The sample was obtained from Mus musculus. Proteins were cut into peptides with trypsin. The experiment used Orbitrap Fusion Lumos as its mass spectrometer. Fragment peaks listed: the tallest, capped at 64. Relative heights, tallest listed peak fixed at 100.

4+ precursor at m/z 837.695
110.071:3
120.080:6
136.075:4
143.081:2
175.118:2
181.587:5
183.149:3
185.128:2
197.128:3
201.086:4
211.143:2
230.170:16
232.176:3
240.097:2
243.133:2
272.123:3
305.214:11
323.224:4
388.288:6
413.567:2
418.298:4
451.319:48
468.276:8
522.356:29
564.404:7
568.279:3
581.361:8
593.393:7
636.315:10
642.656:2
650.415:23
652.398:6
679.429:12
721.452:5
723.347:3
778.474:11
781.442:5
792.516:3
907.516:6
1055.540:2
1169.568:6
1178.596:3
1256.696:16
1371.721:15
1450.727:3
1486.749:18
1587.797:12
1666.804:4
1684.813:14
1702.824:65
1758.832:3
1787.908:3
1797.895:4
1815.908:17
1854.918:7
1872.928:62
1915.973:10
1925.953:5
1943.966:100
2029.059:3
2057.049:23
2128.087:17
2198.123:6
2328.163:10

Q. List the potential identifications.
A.
1. (tmtpro)-SEDSTK(tmtpro)DDTDLGALAAEIEGAGAAK(tmtpro) | 0.99

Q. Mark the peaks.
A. 1943.97 (b13), 1702.82 (b10), 1872.93 (b12), 451.32 (y1), 522.36 (y2), 650.42 (y4), 2057.05 (b14), 1486.75 (b8), 1815.91 (b11), 2128.09 (b15), 1256.70 (b6), 1371.72 (b7), 1684.81 (b10-H2O), 1587.80 (b9), 778.47 (y6), 305.21 (tag ion), 2328.16 (b17), 636.32 (b3), 1915.97 (a13), 593.39 (y3), 1854.92 (b12-H2O), 907.52 (y7), 1925.95 (b13-H2O), 721.45 (y5), 1797.90 (b11-H2O), 201.09 (int. AE), 2029.06 (a14), 1787.91 (a11), 272.12 (int. AAE), 723.35 (b4), 185.13 (int. AL), 1055.54 (b15-H2O++), 243.13 (int. EI), 143.08 (int. AA)

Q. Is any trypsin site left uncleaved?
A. Missed cleavage count: 1; located after K6.

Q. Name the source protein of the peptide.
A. Eukaryotic translation initiation factor 5B (Eif5b, Q05D44), residues 9 to 33.

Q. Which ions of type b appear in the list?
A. b3, b4, b6, b7, b8, b9, b10, b11, b12, b13, b14, b15 and b17.

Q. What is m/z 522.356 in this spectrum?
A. At m/z 522.356: y2, corresponding to the last 2 residues (AK), charge 1+.